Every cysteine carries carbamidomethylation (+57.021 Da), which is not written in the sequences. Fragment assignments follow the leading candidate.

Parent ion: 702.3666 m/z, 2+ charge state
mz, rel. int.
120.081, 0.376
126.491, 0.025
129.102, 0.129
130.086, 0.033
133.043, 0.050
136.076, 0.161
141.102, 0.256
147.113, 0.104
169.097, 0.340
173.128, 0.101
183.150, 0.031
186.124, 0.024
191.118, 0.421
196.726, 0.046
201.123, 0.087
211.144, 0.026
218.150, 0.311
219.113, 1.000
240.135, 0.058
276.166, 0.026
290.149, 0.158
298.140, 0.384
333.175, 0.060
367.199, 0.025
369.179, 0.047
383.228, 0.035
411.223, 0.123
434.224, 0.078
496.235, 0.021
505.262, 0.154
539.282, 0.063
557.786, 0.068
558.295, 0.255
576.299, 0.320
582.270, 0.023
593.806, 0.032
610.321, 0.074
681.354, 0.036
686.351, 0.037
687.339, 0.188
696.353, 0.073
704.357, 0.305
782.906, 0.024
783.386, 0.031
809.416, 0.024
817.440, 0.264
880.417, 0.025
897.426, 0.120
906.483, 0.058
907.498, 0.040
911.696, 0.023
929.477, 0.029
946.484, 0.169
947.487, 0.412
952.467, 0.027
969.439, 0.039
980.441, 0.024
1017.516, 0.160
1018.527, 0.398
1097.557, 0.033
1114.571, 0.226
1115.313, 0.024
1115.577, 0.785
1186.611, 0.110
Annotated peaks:
mz,ion
147.113,y1
218.150,y2
333.175,y3
434.224,y4
505.262,y5
576.299,y6
704.357,y7
817.440,y8
946.484,y9
1017.516,y10
1114.571,y11
557.786,y11 2+
219.113,b2
290.149,b3
129.102,y1-H2O
130.086,y1-NH3
201.123,y2-NH3
686.351,y7-H2O
191.118,a2
141.102,int(AP-CO)
169.097,int(AP)
240.135,int(AAP)
298.140,int(PAE)
369.179,int(APAE)
411.223,int(PAEI)
539.282,int(PAEIQ)
610.321,int(PAEIQA)
120.081,immonium F
Suggested sequence: FAAPAEIQAATDAK
Posterior probability: 0.90
Close rivals: none close
Modified residues: none; Elemental formula: C62H98N16O21; Theoretical neutral mass: 1402.7092 Da; Precursor error: +6.7 ppm; Share of listed intensity explained: 63%; Protein's organism: Sordaria macrospora; Observed mass: 1402.719 Da; Stretches of unproven order: F1-A2

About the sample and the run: Sampled organism(s): Sordaria macrospora. Conditions of this sample: strain: R19027 (wild type); genotype: wild type; genome: PRJNA391581; material: mycelium; time: 7 days; medium: BMM liquid medium; method: trypsin digestion, pH 8. The proteins had been digested by trypsin.